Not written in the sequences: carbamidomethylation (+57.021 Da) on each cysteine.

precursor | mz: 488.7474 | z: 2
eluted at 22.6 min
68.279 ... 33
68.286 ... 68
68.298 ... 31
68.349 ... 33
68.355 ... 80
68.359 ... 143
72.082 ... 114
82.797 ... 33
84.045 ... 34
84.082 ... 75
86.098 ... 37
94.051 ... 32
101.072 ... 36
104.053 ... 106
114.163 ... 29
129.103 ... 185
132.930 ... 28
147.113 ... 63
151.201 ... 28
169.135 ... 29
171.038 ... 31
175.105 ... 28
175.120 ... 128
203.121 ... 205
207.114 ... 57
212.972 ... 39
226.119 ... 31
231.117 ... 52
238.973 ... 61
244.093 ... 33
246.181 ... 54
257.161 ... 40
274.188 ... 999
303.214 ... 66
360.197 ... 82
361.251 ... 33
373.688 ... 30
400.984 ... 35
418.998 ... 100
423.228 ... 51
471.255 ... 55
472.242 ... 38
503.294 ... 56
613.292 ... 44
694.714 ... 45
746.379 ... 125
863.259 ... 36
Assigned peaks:
175.120	y1 +R
303.214	y2 +K
503.294	y4 +AE
746.379	y6 +NE
423.228	y7^2 +V
231.117	b2 +MV
203.121	a2
72.082	imm. V
84.045	imm. E-H2O
84.082	imm. K-NH3
104.053	imm. M
Proposed peptides: {"MVNEAEKR": 0.99}
Calculated mass: 975.4808 Da
Bond coverage: 5 of 7
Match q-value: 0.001
Neutral mass: 975.480 Da
Order not shown by the fragments: N3-E4, A5-E6

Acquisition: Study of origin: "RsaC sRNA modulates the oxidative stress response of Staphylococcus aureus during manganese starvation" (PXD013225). Material from Staphylococcus aureus was analysed. Cytoplasmic protein extracts from cells grown 6 h, trypsin digestion, label-free spectral count nanoLC-MS/MS (TripleTOF 5600 or Q Exactive), in triplicate. Digested with trypsin.